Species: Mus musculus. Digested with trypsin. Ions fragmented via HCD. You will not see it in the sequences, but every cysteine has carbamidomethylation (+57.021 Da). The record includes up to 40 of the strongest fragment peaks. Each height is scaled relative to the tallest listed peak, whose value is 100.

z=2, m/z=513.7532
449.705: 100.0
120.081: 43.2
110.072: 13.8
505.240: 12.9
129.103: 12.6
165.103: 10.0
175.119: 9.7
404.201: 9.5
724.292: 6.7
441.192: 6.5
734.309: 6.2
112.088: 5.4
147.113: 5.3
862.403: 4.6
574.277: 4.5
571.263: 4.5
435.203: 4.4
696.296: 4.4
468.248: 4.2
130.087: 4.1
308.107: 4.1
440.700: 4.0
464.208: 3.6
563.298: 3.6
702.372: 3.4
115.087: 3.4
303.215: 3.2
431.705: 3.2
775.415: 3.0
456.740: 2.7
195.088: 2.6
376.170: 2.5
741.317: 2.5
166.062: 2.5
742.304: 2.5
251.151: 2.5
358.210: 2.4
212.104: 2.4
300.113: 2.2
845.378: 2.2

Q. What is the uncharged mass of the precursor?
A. 1025.492 Da, found by subtracting 1.00728 from the m/z and multiplying the difference by 2.

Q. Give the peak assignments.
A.
112.088  R-NH3 immonium
120.081  F immonium
129.103  y1-H2O
130.087  y1-NH3
147.113  y1
303.215  y2
308.107  b2
431.705  y6-NH3(2+)
440.700  b6(2+)
464.208  b3
505.240  precursor-NH3(2+)
563.298  y4
696.296  a5
702.372  y5-NH3
724.292  b5
862.403  y6-NH3

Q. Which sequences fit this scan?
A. FCRMERK
Estimated confidence: near certain
Alternatives: none found